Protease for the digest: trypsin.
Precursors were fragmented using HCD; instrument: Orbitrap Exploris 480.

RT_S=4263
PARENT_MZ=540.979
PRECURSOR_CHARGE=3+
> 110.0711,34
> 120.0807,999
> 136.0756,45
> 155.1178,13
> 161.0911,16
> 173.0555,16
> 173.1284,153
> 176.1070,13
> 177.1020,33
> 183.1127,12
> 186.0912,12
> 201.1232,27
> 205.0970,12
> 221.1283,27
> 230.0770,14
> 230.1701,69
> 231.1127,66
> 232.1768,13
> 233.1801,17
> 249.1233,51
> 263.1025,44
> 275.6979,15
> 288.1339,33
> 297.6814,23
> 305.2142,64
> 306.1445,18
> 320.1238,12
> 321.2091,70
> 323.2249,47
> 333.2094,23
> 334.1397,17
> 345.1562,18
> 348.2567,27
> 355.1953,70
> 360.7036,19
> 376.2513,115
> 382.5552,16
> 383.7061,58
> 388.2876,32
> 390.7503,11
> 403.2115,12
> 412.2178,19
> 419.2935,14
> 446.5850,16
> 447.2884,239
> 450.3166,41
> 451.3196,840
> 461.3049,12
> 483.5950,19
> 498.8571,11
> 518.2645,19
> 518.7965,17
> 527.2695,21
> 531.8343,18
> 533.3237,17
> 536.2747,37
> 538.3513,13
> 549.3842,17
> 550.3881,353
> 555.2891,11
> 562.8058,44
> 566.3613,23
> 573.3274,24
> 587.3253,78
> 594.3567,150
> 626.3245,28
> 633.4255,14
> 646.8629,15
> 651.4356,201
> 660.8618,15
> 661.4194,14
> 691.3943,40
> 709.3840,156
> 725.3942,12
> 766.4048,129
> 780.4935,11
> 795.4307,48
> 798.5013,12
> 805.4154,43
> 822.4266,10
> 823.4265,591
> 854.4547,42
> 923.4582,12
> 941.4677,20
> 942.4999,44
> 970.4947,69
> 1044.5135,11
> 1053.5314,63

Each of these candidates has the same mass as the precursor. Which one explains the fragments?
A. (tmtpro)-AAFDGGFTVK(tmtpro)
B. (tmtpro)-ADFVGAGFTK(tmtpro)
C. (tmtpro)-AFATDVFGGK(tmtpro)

Choice A, (tmtpro)-AAFDGGFTVK(tmtpro). Count of matched b and y ions: 12 for A, 2 for B and 3 for C.

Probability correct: 99%
Explained peaks: Imm-F 120.0807 | internal DG 173.0555 | internal TV-CO 173.1284 | internal GF-CO 177.1020 | internal TV-H2O 183.1127 | internal TV 201.1232 | internal GF 205.0970 | internal FT-CO 221.1283 | internal DGG 230.0770 | internal FT-H2O 231.1127 | internal FT 249.1233 | internal FD 263.1025 | y2^2+ 275.6979 | internal GFT-H2O 288.1339 | intact tag 305.2142 | internal GFT 306.1445 | internal FDG 320.1238 | internal AFD 334.1397 | a1 348.2567 | b1 376.2513 | y4-H2O^2+ 390.7503 | a2 419.2935 | b2 447.2884 | y1 451.3196 | y2 550.3881 | a3 566.3613 | b3 594.3567 | y3-H2O 633.4255 | y3 651.4356 | b4 709.3840 | b5 766.4048 | y4-H2O 780.4935 | a6 795.4307 | y4 798.5013 | b6-H2O 805.4154 | b6 823.4265 | a7 942.4999 | b7 970.4947 | b8-H2O 1053.5314